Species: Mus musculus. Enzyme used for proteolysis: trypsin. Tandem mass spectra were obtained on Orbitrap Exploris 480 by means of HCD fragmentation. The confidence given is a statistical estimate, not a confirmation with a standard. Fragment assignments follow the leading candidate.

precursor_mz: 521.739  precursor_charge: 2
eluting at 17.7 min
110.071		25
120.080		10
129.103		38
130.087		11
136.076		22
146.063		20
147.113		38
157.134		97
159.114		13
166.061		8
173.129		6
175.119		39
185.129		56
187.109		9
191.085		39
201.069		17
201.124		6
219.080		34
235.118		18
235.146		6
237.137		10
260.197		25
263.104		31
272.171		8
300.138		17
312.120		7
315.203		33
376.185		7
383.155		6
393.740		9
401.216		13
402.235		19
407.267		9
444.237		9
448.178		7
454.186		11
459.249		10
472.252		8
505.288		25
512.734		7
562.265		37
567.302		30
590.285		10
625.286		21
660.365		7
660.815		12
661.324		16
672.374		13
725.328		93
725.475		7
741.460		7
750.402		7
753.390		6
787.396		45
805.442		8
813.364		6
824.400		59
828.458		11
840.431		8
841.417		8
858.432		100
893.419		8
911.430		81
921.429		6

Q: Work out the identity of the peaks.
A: 129.103 (y1-18) | 130.087 (y1-17) | 136.076 (imm. Y) | 147.113 (y1) | 191.085 (a2) | 201.069 (b2-18) | 201.124 (y2-17) | 219.080 (b2) | 300.138 (b3-18) | 315.203 (y3) | 402.235 (y4) | 512.734 (prec-18^2+) | 562.265 (y5) | 725.328 (y6) | 824.400 (y7) | 893.419 (y8-18) | 911.430 (y8)

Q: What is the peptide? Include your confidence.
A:
#1 MSVYC[+57.0215]SPAK, 0.99